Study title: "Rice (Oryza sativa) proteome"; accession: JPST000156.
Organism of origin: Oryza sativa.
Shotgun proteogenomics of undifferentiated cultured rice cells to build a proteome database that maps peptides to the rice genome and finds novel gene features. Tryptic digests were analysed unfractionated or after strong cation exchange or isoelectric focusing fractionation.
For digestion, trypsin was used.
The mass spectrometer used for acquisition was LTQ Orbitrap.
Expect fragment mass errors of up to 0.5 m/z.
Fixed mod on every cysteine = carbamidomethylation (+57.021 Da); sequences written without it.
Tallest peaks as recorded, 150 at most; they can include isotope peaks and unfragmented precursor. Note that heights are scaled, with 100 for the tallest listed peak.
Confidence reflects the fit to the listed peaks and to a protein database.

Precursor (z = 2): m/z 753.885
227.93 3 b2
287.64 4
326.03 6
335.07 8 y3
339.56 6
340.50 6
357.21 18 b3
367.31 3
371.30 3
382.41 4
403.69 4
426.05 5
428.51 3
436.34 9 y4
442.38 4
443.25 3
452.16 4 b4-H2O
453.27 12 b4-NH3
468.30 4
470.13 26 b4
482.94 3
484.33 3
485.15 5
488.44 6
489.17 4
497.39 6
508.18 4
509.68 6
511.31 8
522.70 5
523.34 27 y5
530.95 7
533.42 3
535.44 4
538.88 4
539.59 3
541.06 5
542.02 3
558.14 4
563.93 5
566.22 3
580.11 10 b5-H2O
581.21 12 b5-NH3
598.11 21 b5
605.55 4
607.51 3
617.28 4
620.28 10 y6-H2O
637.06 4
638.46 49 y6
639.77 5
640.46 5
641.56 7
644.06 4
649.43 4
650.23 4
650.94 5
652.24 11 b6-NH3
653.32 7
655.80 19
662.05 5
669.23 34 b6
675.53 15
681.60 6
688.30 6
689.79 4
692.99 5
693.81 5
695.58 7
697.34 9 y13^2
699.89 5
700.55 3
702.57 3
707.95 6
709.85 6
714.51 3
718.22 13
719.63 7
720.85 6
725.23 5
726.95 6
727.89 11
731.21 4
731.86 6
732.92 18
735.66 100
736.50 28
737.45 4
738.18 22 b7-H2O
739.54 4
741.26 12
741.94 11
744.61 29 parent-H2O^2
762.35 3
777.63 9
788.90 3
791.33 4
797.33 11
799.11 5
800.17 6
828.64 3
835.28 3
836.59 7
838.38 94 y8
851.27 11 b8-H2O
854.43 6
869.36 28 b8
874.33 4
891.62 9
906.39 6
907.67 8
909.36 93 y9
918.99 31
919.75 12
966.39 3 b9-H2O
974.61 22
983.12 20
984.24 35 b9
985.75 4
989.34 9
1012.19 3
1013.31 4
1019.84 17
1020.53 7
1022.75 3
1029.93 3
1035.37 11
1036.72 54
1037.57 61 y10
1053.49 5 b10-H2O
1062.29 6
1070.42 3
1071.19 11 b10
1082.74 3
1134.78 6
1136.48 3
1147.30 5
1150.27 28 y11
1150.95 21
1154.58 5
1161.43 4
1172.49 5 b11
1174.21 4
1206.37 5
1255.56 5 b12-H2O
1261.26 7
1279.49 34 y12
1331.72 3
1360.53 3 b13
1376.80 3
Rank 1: INELQASLDSTTSK [99%]
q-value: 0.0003
Neutral mass: 1505.755 Da